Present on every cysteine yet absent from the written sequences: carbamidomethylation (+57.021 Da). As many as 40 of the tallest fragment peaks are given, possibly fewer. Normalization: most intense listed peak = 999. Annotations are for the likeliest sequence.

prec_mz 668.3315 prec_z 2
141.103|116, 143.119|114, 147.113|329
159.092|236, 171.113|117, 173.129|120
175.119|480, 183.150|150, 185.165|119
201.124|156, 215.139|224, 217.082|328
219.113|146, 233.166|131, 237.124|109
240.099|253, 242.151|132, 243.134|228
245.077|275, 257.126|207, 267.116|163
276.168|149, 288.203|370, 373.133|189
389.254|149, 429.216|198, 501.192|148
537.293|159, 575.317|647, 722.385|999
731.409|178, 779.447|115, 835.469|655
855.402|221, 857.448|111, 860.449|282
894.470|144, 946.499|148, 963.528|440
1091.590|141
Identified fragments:
* 175.119 = y1 +R
* 276.168 = y2 +T
* 389.254 = y3 +L
* 575.317 = y5 +GE
* 722.385 = y6 +F
* 835.469 = y7 +L
* 963.528 = y8 +Q
* 1091.590 = y9 +Q
* 245.077 = b2 +DE
* 373.133 = b3 +Q
* 501.192 = b4 +Q
* 946.499 = y8-NH3
* 537.293 = y9-H2O(2+)
* 217.082 = a2
* 215.139 = int(LT)
* 242.151 = int(QL)
* 243.134 = int(EL)
* 257.126 = int(QQ)
Proposed peptide: DEQQLFGELTR
P(correct): 0.99
Competing matches: none close
Theoretical neutral mass: 1334.6466 Da; Precursor mass error: +1.3 ppm; Intensity explained: 60%; Protein match: 30K protein 24 (101735775, H9B457); Position in protein: 219-229

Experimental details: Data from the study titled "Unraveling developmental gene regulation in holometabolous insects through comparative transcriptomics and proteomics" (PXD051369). Organism of origin: Bombyx mori. enzyme=trypsin. MS instrument: Orbitrap Exploris 480 | fragmentation: HCD.